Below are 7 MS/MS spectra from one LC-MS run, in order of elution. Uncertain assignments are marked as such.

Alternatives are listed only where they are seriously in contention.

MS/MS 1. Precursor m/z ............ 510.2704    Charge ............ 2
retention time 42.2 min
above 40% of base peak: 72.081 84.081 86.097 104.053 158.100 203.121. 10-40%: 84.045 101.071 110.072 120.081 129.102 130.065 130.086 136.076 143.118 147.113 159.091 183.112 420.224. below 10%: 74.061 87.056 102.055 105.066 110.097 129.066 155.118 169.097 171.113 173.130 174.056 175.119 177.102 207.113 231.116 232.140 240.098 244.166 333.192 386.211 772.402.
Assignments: y1 at 147.113, y2 at 333.192, y3 at 420.224, b2 at 231.116, y1-H2O at 129.102, y1-NH3 at 130.086, y6-NH3 at 772.402, y6-H2O(2+) at 386.211, a2 at 203.121, Imm-V at 72.081, Imm-Q-NH3 at 84.045, Imm-K-NH3 at 84.081, Imm-L/I at 86.097, Imm-Q at 101.071, Imm-M at 104.053, Imm-W at 159.091
Candidate: MVQQLSWK - tentative, 55%

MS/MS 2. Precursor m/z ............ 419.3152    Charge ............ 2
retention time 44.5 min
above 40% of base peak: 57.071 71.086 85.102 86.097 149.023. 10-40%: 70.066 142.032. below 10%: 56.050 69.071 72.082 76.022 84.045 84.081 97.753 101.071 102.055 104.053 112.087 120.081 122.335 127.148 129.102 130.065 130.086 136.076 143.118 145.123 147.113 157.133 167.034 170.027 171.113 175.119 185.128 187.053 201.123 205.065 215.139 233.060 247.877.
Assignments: none made
Candidate: not identified

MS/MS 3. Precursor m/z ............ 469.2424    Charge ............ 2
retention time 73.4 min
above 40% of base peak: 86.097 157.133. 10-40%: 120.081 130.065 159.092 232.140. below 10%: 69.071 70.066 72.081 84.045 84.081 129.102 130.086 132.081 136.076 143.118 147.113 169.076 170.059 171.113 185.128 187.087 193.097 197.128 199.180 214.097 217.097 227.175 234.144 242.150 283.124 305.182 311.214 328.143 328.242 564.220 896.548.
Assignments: y1 at 147.113, y2 at 234.144, y3 at 305.182, b2 at 185.128, y1-H2O at 129.102, y1-NH3 at 130.086, a2 at 157.133, Imm-K-NH3 at 84.081, Imm-L/I at 86.097, Imm-F at 120.081, Imm-W at 159.092
Candidate: ALFDWASK - tentative, 40%

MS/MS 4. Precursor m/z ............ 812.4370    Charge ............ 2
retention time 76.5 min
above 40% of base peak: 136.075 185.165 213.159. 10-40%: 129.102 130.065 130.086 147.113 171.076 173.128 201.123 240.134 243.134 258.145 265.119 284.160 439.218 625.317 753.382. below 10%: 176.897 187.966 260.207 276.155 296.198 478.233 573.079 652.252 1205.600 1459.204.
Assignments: none made
Candidate: none found

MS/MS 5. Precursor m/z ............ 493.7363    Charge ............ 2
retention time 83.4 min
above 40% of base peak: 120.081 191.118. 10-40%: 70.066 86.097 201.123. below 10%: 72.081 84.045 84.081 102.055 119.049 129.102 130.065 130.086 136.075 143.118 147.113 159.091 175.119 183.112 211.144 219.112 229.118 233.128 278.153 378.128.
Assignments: none made
Candidate: unassigned

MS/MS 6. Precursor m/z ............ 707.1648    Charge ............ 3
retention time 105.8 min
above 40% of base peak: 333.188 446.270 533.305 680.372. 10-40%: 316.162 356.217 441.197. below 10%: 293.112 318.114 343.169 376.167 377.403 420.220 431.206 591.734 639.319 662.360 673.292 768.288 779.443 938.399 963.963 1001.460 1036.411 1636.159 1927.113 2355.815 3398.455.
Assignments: none made
Candidate: unassigned

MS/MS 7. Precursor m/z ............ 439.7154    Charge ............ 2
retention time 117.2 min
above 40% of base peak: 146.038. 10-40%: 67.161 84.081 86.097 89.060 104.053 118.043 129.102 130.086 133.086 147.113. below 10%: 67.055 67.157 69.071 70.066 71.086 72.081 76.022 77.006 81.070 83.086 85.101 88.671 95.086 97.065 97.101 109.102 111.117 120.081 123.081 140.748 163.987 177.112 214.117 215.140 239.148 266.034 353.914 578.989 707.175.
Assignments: none made
Candidate: not identified

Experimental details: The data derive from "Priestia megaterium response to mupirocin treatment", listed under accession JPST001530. Organism: Priestia megaterium NBRC 15308 = ATCC 14581. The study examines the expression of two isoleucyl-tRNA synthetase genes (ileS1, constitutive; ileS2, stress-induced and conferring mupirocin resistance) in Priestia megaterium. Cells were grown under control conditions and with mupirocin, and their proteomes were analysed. Sample details: strain: NBRC 15308 (ATCC 14581). The proteins were cleaved with trypsin. Instrument used: Q Exactive.